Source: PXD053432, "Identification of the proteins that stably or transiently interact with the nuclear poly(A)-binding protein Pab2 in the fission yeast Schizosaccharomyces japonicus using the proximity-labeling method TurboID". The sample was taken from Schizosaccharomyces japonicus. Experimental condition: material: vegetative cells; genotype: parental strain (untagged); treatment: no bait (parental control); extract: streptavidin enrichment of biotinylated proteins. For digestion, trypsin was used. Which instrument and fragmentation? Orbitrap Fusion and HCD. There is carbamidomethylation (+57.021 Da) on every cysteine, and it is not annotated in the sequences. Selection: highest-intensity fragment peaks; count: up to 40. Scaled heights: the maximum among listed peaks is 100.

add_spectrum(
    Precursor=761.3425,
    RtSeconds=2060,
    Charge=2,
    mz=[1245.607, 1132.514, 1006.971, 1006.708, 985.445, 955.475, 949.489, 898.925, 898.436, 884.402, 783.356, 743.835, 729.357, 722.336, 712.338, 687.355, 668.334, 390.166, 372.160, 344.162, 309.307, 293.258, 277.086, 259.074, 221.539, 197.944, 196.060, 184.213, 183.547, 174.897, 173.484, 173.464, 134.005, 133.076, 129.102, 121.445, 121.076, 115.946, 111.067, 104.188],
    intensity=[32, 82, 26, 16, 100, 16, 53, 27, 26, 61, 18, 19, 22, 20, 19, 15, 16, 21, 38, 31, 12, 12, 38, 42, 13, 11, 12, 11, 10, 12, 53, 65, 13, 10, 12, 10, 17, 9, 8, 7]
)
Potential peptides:
1. EM(ox)IFTTDDAYATK (0.99)
Modifications: oxidation on M2
Precursor mass error: -0.0 ppm
Intensity explained: 44%
Organism: Schizosaccharomyces japonicus
Neutral mass: 1520.670 Da
Assignments: 668.334: y6, 783.356: y7, 884.402: y8, 985.445: y9, 1132.514: y10, 1245.607: y11, 277.086: b2, 390.166: b3, 129.102: y1-H2O, 259.074: b2-H2O, 372.160: b3-H2O